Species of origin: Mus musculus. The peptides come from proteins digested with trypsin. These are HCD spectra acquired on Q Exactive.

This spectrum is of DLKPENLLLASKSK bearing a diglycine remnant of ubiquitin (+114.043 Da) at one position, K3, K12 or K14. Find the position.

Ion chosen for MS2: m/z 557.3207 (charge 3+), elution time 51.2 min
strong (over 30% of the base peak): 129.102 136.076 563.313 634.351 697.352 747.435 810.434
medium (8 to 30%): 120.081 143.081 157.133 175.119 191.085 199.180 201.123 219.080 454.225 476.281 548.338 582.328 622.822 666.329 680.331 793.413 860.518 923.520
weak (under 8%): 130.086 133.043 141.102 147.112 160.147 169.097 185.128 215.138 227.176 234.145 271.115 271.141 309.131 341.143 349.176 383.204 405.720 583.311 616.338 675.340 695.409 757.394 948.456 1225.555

A modification at K12 accounts for y1 at 147.112 and y2 at 234.145, whereas one at K14 does not. The ions y5 at 634.351, y6 at 747.435 and b7 at 810.434 fit K12 and not K3. With the modification at K12, the peptide reads DLKPENLLLASK[GG]SK.

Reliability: 99%
What each peak is: y1-H2O 129.102, y1-NH3 130.086, y1 147.112, int(LA-CO) 157.133, int(LA) 185.128, int(LL-CO) 199.180, a2 201.123, int(LL) 227.176, y2 234.145, int(PEN) 341.143, b6++ 349.176, b7++ 405.720, int(PENL) 454.225, y3 476.281, y4 563.313, b5 583.311, y5-H2O 616.338, y5 634.351, b6 697.352, y6 747.435, b7-NH3 793.413, b7 810.434, y7 860.518, b8 923.520